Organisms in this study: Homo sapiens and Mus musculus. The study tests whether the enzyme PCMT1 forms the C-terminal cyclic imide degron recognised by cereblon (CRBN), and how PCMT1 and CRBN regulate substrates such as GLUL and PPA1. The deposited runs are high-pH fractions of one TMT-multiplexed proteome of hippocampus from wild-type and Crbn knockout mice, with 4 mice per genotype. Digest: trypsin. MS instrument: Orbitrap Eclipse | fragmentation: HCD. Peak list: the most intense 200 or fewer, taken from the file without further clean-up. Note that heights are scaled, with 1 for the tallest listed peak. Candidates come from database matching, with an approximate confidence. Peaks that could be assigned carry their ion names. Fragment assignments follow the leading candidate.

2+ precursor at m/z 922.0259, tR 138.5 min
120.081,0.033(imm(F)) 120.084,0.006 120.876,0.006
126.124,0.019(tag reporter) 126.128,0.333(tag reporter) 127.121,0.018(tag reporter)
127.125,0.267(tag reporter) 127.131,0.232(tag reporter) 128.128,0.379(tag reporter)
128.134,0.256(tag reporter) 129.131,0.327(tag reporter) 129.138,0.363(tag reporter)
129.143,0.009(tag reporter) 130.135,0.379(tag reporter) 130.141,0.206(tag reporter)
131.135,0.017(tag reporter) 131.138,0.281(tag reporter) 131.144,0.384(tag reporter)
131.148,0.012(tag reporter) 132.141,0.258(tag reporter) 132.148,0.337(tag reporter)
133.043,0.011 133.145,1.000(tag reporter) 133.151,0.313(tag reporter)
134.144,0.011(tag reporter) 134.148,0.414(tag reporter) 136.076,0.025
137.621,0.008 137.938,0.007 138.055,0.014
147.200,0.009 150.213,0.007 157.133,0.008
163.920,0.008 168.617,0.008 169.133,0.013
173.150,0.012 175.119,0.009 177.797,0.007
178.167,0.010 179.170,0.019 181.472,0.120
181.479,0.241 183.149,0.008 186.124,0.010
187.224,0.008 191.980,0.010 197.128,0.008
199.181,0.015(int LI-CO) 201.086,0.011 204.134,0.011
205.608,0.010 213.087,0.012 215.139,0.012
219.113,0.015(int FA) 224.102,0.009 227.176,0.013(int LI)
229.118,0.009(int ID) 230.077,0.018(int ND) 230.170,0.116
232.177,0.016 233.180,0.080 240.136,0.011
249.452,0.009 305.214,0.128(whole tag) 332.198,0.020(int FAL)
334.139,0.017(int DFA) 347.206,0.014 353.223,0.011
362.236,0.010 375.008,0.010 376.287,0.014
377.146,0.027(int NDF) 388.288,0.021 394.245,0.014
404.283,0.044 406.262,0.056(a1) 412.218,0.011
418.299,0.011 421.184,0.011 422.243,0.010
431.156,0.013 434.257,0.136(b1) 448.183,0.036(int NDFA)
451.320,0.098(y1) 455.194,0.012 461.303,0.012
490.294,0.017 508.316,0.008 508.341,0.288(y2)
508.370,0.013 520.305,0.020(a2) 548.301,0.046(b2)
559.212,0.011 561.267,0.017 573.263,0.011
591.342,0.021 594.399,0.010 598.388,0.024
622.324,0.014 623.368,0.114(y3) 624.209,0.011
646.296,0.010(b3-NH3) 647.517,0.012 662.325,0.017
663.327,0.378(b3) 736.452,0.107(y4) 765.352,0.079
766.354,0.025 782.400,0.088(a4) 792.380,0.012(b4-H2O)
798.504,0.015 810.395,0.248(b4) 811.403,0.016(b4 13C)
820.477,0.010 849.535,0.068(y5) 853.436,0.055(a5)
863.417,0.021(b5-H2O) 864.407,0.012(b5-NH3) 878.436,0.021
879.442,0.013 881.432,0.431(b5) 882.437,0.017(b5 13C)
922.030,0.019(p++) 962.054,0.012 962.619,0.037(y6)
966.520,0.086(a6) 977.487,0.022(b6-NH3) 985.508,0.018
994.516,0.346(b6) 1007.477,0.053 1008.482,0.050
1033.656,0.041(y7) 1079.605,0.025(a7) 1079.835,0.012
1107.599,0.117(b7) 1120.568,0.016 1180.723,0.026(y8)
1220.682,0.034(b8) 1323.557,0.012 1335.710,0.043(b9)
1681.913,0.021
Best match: [+304.2071]-ENDFALIIDGK[+304.2071]
Confidence in the match: high
Elemental formula: C71[13C]14H137N15[15N]4O25
Calculated monoisotopic mass: 1842.0384 Da
Precursor error: -0.6 ppm
Explained intensity: 85%
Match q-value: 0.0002
Observed mass: 1842.037 Da